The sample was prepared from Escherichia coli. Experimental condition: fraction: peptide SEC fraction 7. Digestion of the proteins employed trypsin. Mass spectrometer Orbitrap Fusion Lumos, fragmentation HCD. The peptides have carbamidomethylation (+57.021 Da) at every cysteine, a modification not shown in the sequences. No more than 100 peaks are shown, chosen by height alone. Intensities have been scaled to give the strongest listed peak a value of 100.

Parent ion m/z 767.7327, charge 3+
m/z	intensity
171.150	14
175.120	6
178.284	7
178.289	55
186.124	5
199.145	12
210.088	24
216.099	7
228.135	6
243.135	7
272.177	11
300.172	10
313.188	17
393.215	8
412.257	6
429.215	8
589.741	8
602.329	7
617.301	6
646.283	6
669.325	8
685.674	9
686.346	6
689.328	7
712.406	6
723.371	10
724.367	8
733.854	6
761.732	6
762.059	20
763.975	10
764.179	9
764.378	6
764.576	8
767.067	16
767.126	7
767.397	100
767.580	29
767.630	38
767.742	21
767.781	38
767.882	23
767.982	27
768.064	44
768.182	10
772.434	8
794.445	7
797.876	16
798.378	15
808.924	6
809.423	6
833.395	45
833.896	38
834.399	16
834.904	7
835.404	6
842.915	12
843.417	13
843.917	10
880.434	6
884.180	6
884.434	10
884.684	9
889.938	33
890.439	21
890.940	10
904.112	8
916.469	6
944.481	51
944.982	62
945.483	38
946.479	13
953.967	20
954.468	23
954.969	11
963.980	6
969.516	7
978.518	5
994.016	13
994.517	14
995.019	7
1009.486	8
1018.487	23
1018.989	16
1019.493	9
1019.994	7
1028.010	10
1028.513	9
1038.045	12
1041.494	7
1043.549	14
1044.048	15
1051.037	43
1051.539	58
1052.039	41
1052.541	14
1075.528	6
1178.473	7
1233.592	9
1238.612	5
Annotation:
* 175.120 = y(1)
* 602.329 = y(5)
* 772.434 = y(7)
* 1233.592 = y(11)
* 617.301 = y(11)^2
* 1043.549 = y(19)^2
* 216.099 = b(2)
* 969.516 = y(9)-CH4SO
* 723.371 = b(7)-H2O
* 761.732 = parent-H2O^3
* 762.059 = parent-NH3^3
* 1044.048 = y(19)^2 isotope
Hits: {"NTPVSELITLGE[Methyl]NM[Oxidation]GLENLAR": "40%"}
Observed mass: 2300.176 Da